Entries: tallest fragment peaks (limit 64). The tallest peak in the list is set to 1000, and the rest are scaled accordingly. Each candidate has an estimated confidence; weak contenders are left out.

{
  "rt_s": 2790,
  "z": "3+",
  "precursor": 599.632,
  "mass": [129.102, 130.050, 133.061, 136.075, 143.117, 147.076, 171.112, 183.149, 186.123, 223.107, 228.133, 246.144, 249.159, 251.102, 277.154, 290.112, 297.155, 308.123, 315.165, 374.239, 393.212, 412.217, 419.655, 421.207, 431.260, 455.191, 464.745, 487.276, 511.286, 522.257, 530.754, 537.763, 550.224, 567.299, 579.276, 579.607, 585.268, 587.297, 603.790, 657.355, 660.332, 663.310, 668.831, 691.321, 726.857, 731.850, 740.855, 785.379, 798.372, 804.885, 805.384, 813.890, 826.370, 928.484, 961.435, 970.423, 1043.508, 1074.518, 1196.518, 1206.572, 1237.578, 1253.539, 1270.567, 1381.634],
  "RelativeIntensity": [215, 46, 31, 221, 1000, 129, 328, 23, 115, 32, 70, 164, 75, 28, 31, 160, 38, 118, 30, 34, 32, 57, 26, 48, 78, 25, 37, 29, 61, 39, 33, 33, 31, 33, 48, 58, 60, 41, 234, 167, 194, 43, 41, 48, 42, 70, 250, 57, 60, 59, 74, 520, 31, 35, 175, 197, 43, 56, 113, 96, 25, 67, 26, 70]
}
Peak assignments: 143.117 a2, 813.890 y14²⁺, 171.112 b2, 603.790 y10²⁺, 136.075 Imm-Y, 660.332 y11²⁺, 657.355 y6, 246.144 y2, 290.112 internal GSY-H2O, 147.076 y1, 308.123 internal GSY, 186.123 internal GK, 1206.572 y10, 431.260 y4, 249.159 internal YI-CO, 805.384 y14-H2O²⁺ M+1, 228.133 b3, 511.286 internal PEGKV, 804.885 y14-H2O²⁺, 785.379 y13²⁺, 412.217 internal PEGK, 421.207 internal GSYI, 130.050 y1-NH3, 1043.508 y9, 522.257 y9²⁺, 297.155 b4-H2O, 464.745 y8²⁺, 928.484 y8, 374.239 y3, 223.107 internal SY-CO, 550.224 internal YDRD, 277.154 internal YI, 315.165 b4, 251.102 internal SY, 1237.578 b11
Shortlist:
1) AVGSYIYDRDPEGKVQ - confident
Modified residues: none | Chemical formula: C79H121N21O27 | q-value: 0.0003

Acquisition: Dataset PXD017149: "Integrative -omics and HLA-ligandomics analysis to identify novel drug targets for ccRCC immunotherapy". The sample was obtained from Homo sapiens. HLA class I (W6/32) and class II (Tü39, L243) peptide complexes immunoaffinity purified from tissue; peptides analysed by reversed-phase nanoLC-MS/MS on LTQ Orbitrap, five technical replicates per sample; Proteome Discoverer search, unspecific cleavage, 5% FDR. Conditions of this sample: material: tumor tissue; clinical group: clear cell renal cell carcinoma; extract: HLA class II peptides (Tü39 and L243 immunoprecipitation). Data were acquired on peptides that had not been treated with a protease. Instrument = LTQ Orbitrap; fragmentation = HCD.